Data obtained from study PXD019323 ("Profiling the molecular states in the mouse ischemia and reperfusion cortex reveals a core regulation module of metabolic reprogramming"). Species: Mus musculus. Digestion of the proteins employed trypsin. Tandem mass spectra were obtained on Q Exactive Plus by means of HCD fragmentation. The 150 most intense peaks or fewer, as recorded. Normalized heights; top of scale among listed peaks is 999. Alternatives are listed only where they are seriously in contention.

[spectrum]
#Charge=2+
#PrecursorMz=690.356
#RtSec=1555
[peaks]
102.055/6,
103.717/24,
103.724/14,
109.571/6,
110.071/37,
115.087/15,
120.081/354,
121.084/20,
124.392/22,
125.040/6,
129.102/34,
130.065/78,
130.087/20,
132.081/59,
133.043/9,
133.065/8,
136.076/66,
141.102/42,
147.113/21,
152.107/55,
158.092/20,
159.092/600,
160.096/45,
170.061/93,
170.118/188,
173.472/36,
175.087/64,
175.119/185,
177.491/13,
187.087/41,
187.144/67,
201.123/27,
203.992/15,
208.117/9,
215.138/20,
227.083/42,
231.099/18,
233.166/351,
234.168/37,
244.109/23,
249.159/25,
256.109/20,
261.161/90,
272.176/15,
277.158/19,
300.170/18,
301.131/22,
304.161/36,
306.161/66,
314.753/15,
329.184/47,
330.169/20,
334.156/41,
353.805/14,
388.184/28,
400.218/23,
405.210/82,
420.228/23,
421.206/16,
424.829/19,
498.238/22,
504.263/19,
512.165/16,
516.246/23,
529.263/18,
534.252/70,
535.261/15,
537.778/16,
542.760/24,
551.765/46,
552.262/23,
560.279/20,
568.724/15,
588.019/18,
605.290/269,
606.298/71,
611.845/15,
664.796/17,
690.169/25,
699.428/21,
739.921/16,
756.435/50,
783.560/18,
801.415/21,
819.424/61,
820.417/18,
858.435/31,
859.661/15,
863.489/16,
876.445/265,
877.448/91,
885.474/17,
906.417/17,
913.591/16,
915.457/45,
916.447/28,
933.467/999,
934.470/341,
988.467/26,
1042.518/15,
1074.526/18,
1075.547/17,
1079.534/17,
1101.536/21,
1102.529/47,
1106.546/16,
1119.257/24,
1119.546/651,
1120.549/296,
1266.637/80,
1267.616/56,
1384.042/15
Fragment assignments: imm(E) = 102.055, imm(F) = 120.081, imm(F) isotope = 121.084, y1-NH3 = 158.092, imm(W) = 159.092, imm(W) isotope = 160.096, y1 = 175.119, internal-ET = 231.099, a2 = 233.166, a2 isotope = 234.168, internal-WG = 244.109, b2 = 261.161, internal-WGG = 301.131, y2 = 304.161, internal-FW-CO = 306.161, internal-GGK[hydroxyisobutyryl] = 329.184, internal-FW = 334.156, y3-NH3 = 388.184, internal-GGK[hydroxyisobutyryl]A = 400.218, y3 = 405.210, b4 = 504.263, y4-H2O = 516.246, y4 = 534.252, y9-NH3++ = 551.765, y9-NH3++ isotope = 552.262, y9++ = 560.279, y5 = 605.290, y5 isotope = 606.298, y6-H2O = 801.415, y6 = 819.424, y7-H2O = 858.435, y7 = 876.445, y7 isotope = 877.448, y8-H2O = 915.457, y8-NH3 = 916.447, y8 = 933.467, y8 isotope = 934.470, y9-H2O = 1101.536, y9-NH3 = 1102.529, y9 = 1119.546, y9 isotope = 1120.549
Best hit: IFWGGK[hydroxyisobutyryl]AETER (prob. 0.90)
PTMs: hydroxyisobutyrylation on K6 | Molecular formula: C63H94N16O19 | Calculated mass: 1378.6881 Da | Share of listed intensity explained: 73% | Source protein: Voltage-gated potassium channel subunit beta-2 (Kcnab2, P62482) | Residues: 119-129 | Order not shown by the fragments: I1-F2